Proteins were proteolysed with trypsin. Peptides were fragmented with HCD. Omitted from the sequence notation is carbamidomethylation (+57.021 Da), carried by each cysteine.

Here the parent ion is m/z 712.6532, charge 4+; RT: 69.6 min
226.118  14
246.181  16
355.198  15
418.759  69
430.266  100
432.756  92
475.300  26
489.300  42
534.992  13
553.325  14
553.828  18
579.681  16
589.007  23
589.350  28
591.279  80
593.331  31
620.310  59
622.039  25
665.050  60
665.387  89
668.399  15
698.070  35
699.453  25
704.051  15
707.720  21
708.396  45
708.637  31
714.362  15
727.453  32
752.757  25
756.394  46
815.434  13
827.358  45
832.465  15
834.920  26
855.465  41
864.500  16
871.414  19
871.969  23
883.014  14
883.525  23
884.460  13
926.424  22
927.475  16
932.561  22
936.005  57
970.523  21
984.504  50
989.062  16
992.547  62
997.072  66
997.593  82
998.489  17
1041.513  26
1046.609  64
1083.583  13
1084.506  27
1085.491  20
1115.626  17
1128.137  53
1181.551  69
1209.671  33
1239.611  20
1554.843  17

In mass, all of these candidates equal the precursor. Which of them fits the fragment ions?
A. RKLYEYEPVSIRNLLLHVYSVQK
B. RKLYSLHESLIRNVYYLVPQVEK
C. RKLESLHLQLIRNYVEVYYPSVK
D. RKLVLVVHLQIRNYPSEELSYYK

C
The counts of b and y ions that match are 0 for A, 0 for B, 27 for C and 0 for D.

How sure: confident
Ions assigned:
246.181  y2
430.266  y4
432.756  b7++
489.300  b8++
553.325  b9++
553.828  b9++ isotope
589.007  b14+++
593.331  y5
622.039  b15+++
665.050  b16+++
665.387  b16+++ isotope
698.070  b17+++
699.453  a6
707.720  y17+++
708.396  precursor-NH3++++
727.453  b6
756.394  y6
815.434  y13++
855.465  y7
864.500  b7
871.969  y14++
883.014  b14++
932.561  b15++
936.005  y15++
984.504  y8
992.547  y16++
997.072  b16++
1046.609  b17++
1083.583  y9
1128.137  b18++
1209.671  b19++